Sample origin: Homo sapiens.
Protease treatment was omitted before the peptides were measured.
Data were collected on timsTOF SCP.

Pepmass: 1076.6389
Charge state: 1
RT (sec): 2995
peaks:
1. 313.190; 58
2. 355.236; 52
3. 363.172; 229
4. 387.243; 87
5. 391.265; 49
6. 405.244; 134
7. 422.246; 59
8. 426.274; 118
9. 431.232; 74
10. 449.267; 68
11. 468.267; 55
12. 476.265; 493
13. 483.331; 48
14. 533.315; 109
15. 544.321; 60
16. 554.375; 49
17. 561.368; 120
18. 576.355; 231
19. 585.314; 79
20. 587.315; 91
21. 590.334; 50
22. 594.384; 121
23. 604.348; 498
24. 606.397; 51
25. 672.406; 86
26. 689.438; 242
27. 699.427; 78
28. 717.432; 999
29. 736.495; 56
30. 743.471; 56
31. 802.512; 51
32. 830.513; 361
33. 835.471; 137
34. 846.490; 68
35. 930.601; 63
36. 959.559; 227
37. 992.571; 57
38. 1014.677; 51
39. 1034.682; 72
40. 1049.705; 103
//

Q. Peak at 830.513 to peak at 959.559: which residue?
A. A residue mass of 129.043, that of glutamate (E), matches the observed gap of 129.046.

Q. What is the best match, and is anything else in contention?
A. KLYAGAILEV
Posterior probability: 0.99

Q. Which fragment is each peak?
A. 544.321: y_5, 672.406: y_7, 835.471: y_8, 405.244: b_3, 533.315: b_5, 604.348: b_6, 717.432: b_7, 830.513: b_8, 959.559: b_9, 587.315: b_6-NH3, 699.427: b_7-H2O, 576.355: a_6, 689.438: a_7, 802.512: a_8, 313.190: internal AGAI, 355.236: internal GAIL, 363.172: internal YAGA

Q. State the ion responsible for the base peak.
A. m/z: 717.432 | Ion: b_7 | Description: the first 7 residues (KLYAGAI), charge 1+

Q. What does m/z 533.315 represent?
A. mz=533.315; ion=b_5; description=the first 5 residues (KLYAG), charge 1+